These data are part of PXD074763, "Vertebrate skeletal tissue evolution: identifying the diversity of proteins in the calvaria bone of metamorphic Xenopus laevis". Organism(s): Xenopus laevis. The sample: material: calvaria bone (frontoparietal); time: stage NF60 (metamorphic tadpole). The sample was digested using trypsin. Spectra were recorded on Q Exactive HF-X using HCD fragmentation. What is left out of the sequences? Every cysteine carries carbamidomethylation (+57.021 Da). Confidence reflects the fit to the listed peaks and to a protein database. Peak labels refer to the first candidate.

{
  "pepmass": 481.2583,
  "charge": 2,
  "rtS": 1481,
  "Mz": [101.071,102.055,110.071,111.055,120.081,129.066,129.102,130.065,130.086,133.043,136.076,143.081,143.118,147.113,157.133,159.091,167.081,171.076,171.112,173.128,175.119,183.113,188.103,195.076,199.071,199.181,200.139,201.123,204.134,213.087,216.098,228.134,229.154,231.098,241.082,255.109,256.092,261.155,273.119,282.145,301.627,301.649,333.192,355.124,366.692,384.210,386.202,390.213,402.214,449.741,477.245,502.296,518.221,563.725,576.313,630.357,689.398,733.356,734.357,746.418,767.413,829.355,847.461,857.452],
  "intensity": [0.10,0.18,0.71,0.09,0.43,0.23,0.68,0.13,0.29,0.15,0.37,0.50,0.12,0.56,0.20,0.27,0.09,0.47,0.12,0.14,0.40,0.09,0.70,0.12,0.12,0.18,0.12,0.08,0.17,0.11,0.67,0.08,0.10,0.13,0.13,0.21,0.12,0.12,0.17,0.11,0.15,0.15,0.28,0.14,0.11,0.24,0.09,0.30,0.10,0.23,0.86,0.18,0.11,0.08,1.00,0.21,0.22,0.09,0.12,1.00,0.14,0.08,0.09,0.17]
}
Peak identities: 147.113 y1 | 333.192 y2 | 390.213 y3 | 477.245 y4 | 576.313 y5 | 689.398 y6 | 746.418 y7 | 847.461 y8 | 216.098 b2 | 273.119 b3 | 386.202 b4 | 129.102 y1-H2O | 130.086 y1-NH3 | 199.071 b2-NH3 | 255.109 b3-H2O | 256.092 b3-NH3 | 188.103 a2 | 143.118 int. GI-CO | 171.112 int. GI | 159.091 W immonium
Suggested sequence: NTGIVSGWK
Certainty: 99%
Alternatives: n/a
Molecular formula: C43H68N12O13
Mass error: -0.9 ppm
Cleavages seen: 8 of 8
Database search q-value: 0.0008
From protein: Vitamin K-dependent protein Z (proz.L, A0A1L8HH14)
Residues the ladder does not order: none